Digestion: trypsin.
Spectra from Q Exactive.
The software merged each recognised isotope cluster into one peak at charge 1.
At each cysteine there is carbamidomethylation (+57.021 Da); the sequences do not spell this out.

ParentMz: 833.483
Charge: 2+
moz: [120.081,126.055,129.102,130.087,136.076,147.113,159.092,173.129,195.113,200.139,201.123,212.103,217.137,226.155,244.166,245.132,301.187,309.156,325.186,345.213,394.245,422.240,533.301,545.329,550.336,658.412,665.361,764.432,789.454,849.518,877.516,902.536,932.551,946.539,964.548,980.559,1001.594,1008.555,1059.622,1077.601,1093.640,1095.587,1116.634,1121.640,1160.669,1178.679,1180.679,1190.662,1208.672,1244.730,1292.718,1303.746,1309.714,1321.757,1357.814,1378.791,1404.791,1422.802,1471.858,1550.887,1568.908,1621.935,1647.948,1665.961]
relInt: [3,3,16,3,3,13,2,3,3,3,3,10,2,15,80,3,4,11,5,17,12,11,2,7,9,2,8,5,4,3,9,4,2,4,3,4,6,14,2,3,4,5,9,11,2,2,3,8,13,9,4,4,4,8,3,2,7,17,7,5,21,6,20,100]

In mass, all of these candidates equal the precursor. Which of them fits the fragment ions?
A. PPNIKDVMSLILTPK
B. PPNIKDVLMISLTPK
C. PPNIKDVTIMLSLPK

Answer B: PPNIKDVLMISLTPK.

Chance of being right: 0.99
Peak annotations: y1-18 129.102, y1-17 130.087, y1 147.113, int. IS-28 173.129, b2 195.113, int. IS 201.123, int. PN 212.103, int. LM-28 217.137, y2-18 226.155, y2 244.166, int. LM 245.132, b3 309.156, int. PNI 325.186, y3 345.213, a4 394.245, b4 422.240, y5 545.329, b5 550.336, y6 658.412, b6 665.361, b7 764.432, y7 789.454, a8 849.518, b8 877.516, y8 902.536, a9 980.559, b9 1008.555, a10 1093.640, y10 1116.634, b10 1121.640, a11 1180.679, b11-18 1190.662, b11 1208.672, y11 1244.730, b12-18 1303.746, b12 1321.757, y12 1357.814, b13-18 1404.791, b13 1422.802, y13 1471.858, y14-18 1550.887, y14 1568.908, p 1665.961